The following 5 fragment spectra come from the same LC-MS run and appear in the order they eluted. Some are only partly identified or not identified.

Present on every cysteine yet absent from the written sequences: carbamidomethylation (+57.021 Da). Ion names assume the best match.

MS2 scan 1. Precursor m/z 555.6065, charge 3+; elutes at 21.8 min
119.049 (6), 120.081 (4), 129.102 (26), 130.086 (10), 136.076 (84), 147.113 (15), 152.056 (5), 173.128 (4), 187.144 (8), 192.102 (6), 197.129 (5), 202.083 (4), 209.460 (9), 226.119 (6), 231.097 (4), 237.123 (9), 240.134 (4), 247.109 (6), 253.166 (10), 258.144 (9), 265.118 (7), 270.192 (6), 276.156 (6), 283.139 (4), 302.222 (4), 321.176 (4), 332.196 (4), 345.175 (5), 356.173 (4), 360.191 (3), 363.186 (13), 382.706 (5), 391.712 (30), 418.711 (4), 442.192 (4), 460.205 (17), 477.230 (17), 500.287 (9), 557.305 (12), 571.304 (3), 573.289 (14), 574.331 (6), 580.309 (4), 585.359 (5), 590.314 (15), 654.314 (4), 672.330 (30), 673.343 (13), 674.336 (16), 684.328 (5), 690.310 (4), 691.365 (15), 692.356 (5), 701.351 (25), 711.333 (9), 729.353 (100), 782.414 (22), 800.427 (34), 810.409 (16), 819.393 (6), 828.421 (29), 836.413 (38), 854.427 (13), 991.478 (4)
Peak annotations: none made
Shortlist: not identified

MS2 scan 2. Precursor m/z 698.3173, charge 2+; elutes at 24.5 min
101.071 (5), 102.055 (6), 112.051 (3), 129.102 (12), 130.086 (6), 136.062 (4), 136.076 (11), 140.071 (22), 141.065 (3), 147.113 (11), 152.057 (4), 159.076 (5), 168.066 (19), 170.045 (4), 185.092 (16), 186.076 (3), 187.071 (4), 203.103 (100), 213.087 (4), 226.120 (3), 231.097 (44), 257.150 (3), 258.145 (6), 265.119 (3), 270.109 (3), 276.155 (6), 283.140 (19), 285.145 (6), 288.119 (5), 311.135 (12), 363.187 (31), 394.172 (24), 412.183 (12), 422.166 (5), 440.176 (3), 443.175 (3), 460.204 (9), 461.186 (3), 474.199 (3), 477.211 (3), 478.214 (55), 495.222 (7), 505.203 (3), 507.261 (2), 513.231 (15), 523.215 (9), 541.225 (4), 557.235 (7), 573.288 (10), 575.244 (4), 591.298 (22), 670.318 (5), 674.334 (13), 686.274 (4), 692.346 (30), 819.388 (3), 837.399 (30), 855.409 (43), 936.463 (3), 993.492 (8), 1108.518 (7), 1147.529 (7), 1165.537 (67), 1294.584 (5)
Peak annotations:
mz,ion
102.055,imm. E
129.102,y1-H2O
130.086,y1-NH3
136.076,imm. Y
147.113,y1
159.076,int(EG-CO)
187.071,int(EG)
203.103,a2
213.087,b2-H2O
231.097,b2
258.145,y2-H2O
265.119,int(YT)
270.109,b3-H2O
276.155,y2
288.119,b3
363.187,y3
443.175,y4-NH3
460.204,y4
541.225,b6-H2O
573.288,y5
674.334,y6
819.388,y7-H2O
837.399,y7
936.463,y8
993.492,y9
1108.518,y10
1147.529,y11-H2O
1165.537,y11
1294.584,y12
Shortlist:
1) TEGDGVYTLN[-17.0265]SEK [75%]

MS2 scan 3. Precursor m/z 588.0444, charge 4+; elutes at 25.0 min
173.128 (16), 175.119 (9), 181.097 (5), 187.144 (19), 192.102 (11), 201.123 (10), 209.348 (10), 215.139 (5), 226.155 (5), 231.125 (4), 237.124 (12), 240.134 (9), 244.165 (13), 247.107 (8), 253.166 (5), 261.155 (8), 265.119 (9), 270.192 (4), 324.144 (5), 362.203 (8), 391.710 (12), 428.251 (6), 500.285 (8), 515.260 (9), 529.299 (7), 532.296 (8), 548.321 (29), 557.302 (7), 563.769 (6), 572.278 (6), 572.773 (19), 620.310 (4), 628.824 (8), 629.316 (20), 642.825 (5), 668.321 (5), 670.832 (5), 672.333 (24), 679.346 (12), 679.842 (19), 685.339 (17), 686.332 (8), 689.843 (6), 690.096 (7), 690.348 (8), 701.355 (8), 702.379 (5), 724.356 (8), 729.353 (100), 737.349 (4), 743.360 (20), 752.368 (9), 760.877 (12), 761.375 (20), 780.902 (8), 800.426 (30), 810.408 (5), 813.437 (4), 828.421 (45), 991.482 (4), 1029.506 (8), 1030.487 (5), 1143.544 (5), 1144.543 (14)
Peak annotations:
mz,ion
187.144,int(TL-CO)
215.139,int(TL)
237.124,int(YT-CO)
247.107,int(YT-H2O)
253.166,b2-NH3
261.155,y2
265.119,int(YT)
270.192,b2
324.144,int(HW)
362.203,y3
500.285,b4
515.260,y8++
557.302,b5
563.769,y9-H2O++
572.773,y9++
620.310,y10-H2O++
629.316,y10++
668.321,y5-NH3
670.832,y11-H2O++
672.333,b6
679.842,y11++
685.339,y5
701.355,a7
729.353,b7
752.368,y12-H2O++
761.375,y12++
800.426,a8
810.408,b8-H2O
813.437,y6
828.421,b8
991.482,b9
1029.506,y8
1144.543,y9
Shortlist:
1) LRTEGDGVYTLN[+0.9840]SEKHWTNK [85%]
2) LRTEGDGVYTLNSEKHWTNK via the M+1 peak [10%]
Deamidation and a 13C precursor both add about 1 Da.
Error: +3.7 ppm; Intensity explained: 63%

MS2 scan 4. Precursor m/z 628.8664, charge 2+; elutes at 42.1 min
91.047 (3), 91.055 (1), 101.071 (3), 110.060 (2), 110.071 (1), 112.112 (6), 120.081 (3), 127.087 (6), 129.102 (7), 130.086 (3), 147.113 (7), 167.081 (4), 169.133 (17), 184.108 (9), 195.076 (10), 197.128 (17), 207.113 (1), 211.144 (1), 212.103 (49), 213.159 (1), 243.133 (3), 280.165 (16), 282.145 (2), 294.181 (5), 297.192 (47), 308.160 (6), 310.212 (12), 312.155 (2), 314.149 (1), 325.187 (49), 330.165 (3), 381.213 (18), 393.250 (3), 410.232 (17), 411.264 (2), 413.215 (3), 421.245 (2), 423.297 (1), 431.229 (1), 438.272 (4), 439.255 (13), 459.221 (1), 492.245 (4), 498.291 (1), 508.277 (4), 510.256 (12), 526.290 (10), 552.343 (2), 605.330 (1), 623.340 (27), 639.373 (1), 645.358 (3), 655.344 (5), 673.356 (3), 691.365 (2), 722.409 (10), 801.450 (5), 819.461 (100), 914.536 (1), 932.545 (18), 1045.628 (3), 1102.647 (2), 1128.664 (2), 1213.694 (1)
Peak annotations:
mz,ion
101.071,imm. Q
120.081,imm. F
127.087,a1
129.102,y1-H2O
130.086,y1-NH3
147.113,y1
169.133,int(PV-CO)
184.108,a2
195.076,b2-NH3
197.128,int(PV)
211.144,int(LP)
212.103,b2
213.159,int(VL)
243.133,int(LE)
294.181,y2
297.192,a3
308.160,b3-NH3
310.212,int(LPV)
312.155,int(LES-H2O)
325.187,b3
330.165,int(LES)
381.213,y3
410.232,y7++
421.245,b4-NH3
423.297,int(LLPV)
438.272,b4
439.255,int(PVLE)
492.245,y4-H2O
510.256,y4
526.290,int(PVLES)
605.330,y5-H2O
623.340,y5
673.356,int(PVLESF)
722.409,y6
801.450,y7-H2O
819.461,y7
914.536,y8-H2O
932.545,y8
1045.628,y9
1102.647,y10
Shortlist:
1) [+26.0157]-QGLLPVLESFK [90%]
Error: +0.5 ppm; Intensity explained: 88%; Protein: Apolipoprotein A-I (APOA1, A0A452S0P0)

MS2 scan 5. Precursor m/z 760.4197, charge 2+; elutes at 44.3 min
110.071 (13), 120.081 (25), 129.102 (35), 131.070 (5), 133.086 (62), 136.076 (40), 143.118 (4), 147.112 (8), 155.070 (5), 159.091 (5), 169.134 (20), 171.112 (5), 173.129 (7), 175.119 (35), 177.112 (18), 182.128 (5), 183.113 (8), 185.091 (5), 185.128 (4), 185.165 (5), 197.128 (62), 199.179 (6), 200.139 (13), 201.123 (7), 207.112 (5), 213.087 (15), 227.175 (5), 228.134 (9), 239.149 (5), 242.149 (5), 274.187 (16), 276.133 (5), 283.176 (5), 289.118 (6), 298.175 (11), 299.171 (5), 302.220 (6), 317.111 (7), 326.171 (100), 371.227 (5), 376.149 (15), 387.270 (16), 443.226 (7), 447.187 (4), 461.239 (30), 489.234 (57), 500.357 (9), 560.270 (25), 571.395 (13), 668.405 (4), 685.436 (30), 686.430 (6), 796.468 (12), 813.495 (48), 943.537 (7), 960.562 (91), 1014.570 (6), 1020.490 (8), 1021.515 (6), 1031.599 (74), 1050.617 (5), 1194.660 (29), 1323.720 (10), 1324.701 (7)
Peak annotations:
mz,ion
120.081,imm. F
136.076,imm. Y
169.134,a2
175.119,y1
185.128,int(AL)
197.128,b2
199.179,int(LL-CO)
227.175,int(LL)
274.187,y2
276.133,int(FQ)
298.175,a3
299.171,int(NAL)
326.171,b3
387.270,y3
461.239,a4
489.234,b4
500.357,y4
560.270,b5
571.395,y5
668.405,y6-NH3
685.436,y6
796.468,y7-NH3
813.495,y7
943.537,y8-NH3
960.562,y8
1014.570,y9-NH3
1031.599,y9
1194.660,y10
Shortlist:
1) [+26.0157]-LGEYAFQNALLVR [90%]
Error: +3.5 ppm; Intensity explained: 69%

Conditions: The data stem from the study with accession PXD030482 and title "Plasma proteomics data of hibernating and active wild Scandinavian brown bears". Sampled organism(s): Ursus arctos arctos. Sample details: material: blood plasma (EDTA); extract: 50K MWCO filter permeate. Enzyme used for proteolysis: trypsin. Mass spectrometer: Q Exactive HF. Fragmentation method: HCD.